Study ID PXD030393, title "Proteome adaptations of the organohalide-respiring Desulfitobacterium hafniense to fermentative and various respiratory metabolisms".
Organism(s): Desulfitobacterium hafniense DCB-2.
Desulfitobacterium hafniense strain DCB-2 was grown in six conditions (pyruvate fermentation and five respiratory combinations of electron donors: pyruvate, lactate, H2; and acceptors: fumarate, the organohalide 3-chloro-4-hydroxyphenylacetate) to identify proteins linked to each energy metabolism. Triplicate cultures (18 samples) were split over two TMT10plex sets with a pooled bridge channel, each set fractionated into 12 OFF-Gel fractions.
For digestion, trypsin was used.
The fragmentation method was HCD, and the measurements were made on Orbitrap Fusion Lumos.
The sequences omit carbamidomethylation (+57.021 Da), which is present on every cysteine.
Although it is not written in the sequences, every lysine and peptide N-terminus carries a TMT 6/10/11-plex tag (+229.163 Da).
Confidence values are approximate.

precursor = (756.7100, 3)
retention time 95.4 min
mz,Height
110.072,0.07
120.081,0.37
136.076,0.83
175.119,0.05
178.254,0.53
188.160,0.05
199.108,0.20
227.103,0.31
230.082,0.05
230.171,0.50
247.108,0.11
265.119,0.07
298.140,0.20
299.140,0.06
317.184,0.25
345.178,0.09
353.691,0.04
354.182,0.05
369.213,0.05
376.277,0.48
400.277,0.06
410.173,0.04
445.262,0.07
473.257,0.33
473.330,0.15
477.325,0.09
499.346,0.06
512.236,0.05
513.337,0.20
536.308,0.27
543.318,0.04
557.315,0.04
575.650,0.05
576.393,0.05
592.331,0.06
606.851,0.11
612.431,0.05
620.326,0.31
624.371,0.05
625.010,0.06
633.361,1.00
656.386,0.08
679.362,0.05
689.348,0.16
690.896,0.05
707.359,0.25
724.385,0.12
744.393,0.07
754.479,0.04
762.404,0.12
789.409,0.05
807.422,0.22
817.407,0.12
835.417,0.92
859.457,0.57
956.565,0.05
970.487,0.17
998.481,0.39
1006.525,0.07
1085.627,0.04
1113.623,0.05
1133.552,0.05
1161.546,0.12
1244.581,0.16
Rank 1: GGEFSQYYTFPEPCK
Estimated confidence: secure
Other candidates: -
Modified residues: only the fixed ones; Precursor mass error: +4.7 ppm; Share of listed intensity explained: 75%; From protein: ABC transporter related (Dhaf_4465, B8FVR6); Neutral mass: 2267.108 Da; Cleavage: one end was not made by the enzyme
Annotation:
120.08  immonium F
136.08  immonium Y
199.11  internal-PE-CO
227.10  internal-PE
230.17  cleaved tag
247.11  internal-YT-H2O
265.12  internal-YT
317.18  y3(2+)
376.28  y1
445.26  a3
473.26  b3
536.31  y2
592.33  a4
620.33  b4
633.36  y3
679.36  a5
689.35  b5-H2O
707.36  b5
744.39  y4-H2O
762.40  y4
807.42  a6
817.41  b6-H2O
835.42  b6
859.46  y5
970.49  a7
998.48  b7
1006.53  y6
1133.55  a8
1161.55  b8
1244.58  b9-H2O